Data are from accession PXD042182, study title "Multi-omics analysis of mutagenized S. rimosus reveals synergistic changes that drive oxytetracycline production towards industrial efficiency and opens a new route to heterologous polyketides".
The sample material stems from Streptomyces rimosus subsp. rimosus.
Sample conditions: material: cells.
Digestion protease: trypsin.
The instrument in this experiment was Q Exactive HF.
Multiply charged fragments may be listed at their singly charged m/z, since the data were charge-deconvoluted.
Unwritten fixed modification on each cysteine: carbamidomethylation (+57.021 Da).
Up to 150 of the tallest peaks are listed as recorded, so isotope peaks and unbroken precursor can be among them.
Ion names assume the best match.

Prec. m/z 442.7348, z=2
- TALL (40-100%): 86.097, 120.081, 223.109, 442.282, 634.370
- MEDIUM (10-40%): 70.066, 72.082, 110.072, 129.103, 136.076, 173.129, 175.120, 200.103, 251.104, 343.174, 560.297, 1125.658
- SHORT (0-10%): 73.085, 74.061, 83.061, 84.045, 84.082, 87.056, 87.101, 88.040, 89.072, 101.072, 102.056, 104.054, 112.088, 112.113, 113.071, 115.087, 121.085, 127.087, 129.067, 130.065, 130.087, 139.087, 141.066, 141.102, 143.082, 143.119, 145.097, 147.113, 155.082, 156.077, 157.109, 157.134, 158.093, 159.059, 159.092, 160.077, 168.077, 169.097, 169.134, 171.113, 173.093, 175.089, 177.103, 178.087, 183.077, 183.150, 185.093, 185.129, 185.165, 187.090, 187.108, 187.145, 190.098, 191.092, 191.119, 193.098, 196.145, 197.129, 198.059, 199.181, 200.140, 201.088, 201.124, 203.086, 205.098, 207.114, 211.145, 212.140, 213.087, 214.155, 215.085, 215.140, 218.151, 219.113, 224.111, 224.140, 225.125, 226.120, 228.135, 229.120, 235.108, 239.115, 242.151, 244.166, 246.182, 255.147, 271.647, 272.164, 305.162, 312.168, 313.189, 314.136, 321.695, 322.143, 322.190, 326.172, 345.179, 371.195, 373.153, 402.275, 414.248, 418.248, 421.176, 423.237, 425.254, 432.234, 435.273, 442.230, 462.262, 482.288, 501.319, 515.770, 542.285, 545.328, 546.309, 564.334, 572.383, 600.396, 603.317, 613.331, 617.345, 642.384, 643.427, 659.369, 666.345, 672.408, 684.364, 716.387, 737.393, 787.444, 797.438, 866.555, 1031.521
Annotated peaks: 84.045 imm Q-NH3, 86.097 imm L/I, 87.101 imm L/I isotope, 101.072 imm Q, 112.088 imm R-NH3, 120.081 imm F, 121.085 imm F isotope, 136.076 imm Y, 157.109 y1-H2O, 158.093 y1-NH3, 175.120 y1, 200.103 int. AQ, 207.114 int. YA-CO, 214.155 int. QI-CO, 223.109 a2, 224.111 a2 isotope, 235.108 int. YA, 242.151 int. QI, 251.104 b2, 305.162 y2-NH3, 313.189 int. AQI, 322.143 b3, 322.190 y2, 418.248 y3-NH3, 435.273 y3, 546.309 y4-NH3, 617.345 y5-NH3, 634.370 y5, 797.438 y6
Potential peptides:
1) SYAQIFR	probable, 95%
Calculated mass: 883.4552 Da
Precursor mass error: -0.2 ppm
Matched intensity: 43%
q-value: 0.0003
Source protein: Multifunctional 2-oxoglutarate metabolism enzyme (kgd, A0ABY3YYC2)
Location: 616-622
Observed mass: 883.455 Da
Order not shown by the fragments: none